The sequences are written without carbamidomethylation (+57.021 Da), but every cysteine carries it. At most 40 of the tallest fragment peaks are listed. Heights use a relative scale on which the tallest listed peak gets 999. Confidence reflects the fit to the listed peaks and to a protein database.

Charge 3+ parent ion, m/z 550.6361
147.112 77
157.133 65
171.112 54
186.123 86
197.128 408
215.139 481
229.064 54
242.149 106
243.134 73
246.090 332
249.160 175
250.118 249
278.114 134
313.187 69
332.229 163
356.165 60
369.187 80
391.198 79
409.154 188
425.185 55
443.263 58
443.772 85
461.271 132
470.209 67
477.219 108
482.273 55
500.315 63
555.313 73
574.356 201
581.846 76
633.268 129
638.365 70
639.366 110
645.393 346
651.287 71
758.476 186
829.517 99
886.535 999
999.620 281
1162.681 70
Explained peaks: {"y1 +K": 147.112, "y3 +GK": 332.229, "y4 +E": 461.271, "y5 +L": 574.356, "y6 +A": 645.393, "y7 +L": 758.476, "y8 +A": 829.517, "y9 +G": 886.535, "y9++": 443.772, "y10 +I": 999.620, "y10++": 500.315, "y11 +Y": 1162.681, "y11++": 581.846, "b2 +EI": 243.134, "b5 +MNY": 651.287, "y4-H2O": 443.263, "b3-H2O": 356.165, "b4-H2O": 470.209, "b5-H2O": 633.268, "a2": 215.139, "IG internal": 171.112, "GK internal": 186.123, "IGA internal": 242.149, "MN internal": 246.090, "NY-CO internal": 250.118, "NY internal": 278.114, "GALA internal": 313.187, "NYI internal": 391.198, "MNY internal": 409.154}
Best candidate: EIMNYIGALALEGKK 99%
Molecular formula: C74H124N18O22S
Calculated monoisotopic mass: 1648.8858 Da
Precursor error: +0.4 ppm
Backbone bonds with an ion: 11 of 14
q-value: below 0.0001
Residues whose order the peaks leave open: E1-I2, M3-N4, G13-K14

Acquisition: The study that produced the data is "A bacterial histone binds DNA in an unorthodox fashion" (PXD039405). Conditions of this sample: organism: Bdellovibrio bacteriovorus; material: cells; extract: whole cell extract; method: Q Exactive, HCD, 120 min gradient. Enzyme used for proteolysis: trypsin. Acquired with HCD fragmentation.